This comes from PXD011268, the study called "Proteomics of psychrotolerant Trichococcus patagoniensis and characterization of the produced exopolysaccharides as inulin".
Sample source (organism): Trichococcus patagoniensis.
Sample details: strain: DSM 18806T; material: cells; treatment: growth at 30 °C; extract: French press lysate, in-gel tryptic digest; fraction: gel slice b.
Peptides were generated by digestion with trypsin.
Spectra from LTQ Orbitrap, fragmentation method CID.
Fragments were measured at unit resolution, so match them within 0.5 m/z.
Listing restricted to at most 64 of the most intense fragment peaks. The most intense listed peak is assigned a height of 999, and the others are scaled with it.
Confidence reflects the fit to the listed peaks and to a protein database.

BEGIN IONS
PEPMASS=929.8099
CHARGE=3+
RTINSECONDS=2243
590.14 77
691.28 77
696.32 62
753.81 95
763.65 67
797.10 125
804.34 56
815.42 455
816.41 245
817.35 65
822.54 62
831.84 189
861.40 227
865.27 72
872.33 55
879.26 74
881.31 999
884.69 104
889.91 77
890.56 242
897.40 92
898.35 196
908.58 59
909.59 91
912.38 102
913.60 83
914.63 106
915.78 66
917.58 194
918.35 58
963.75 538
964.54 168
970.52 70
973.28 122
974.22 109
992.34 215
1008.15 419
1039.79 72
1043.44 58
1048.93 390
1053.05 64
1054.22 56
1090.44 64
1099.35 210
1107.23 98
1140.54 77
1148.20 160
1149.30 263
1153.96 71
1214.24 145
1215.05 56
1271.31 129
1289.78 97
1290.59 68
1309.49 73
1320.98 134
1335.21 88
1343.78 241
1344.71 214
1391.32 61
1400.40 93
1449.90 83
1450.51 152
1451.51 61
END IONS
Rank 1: ALISAGHHYQEALDSSVFGITTENVK 0.90
Molecular formula: C123H191N33O41 | Calculated mass: 2786.3875 Da | Precursor mass error: +7.3 ppm | Matched intensity: 35% | Cleavages seen: 8 of 25 | Organism: Trichococcus patagoniensis | Residues the ladder does not order: A1-L13, S15-V17, T22-V25
Explained peaks:
590.14,y5
691.28,y6
696.32,b13++
753.81,b14++
804.34,y7
861.40,y8
881.31,b25+++
890.56,b17++
963.75,b18++
1008.15,y9
1048.93,b20++
1320.98,b25++